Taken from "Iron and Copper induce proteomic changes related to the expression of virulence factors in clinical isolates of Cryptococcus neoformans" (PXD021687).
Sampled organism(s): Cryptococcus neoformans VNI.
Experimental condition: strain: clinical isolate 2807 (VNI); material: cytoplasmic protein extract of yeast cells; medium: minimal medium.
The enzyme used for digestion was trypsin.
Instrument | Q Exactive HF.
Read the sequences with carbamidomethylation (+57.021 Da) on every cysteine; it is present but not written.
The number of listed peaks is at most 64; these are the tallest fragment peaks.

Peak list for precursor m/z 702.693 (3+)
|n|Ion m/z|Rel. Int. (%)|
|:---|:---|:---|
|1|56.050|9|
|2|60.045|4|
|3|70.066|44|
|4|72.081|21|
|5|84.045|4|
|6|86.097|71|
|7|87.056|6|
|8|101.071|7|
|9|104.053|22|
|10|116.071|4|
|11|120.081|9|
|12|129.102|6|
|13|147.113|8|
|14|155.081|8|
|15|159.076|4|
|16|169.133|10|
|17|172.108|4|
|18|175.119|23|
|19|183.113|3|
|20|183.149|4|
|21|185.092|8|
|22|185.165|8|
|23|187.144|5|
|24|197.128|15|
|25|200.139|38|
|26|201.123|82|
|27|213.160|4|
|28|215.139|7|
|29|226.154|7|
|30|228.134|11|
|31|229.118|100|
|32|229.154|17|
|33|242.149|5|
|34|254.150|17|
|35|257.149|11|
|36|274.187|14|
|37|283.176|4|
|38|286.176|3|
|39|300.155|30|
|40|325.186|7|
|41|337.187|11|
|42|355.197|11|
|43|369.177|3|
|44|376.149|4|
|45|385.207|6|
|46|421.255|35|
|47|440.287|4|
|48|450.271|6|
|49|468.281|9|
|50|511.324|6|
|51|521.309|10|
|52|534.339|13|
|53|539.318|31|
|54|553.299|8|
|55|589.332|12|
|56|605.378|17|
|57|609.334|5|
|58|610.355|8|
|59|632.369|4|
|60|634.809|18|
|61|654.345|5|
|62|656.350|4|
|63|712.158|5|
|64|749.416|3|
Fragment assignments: 175.119 -> y1+ +R | 274.187 -> y2+ +V | 421.255 -> y3+ +F | 534.339 -> y4+ +L | 605.378 -> y5+ +A | 634.809 -> y11++ | 229.118 -> b2+ +DI | 300.155 -> b3+ +A | 553.299 -> b6+ +PGV | 654.345 -> b7+ +T | 749.416 -> b8-H2O+ | 201.123 -> a2+ | 155.081 -> PG internal | 185.092 -> PS internal | 187.144 -> TL-CO internal | 197.128 -> TL-H2O internal | 215.139 -> TL internal | 254.150 -> PGV internal | 286.176 -> TLA internal | 325.186 -> APGV internal | 355.197 -> PGVT internal | 468.281 -> PGVTL internal | 539.318 -> PGVTLA internal | 60.045 -> S immonium | 70.066 -> P immonium | 72.081 -> V immonium | 86.097 -> L/I immonium | 87.056 -> N immonium | 104.053 -> M immonium | 120.081 -> F immonium
First choice: DIAPGVTLAPSM[Oxidation]SNMALFVR (prob. 50%) or DIAPGVTLAPSMSNM[Oxidation]ALFVR (prob. 50%)
Too few site-determining ions to place the modification firmly.
Protein: Phosphoketolase (CNAG_06923, J9VR37)
Protein's organism: Cryptococcus neoformans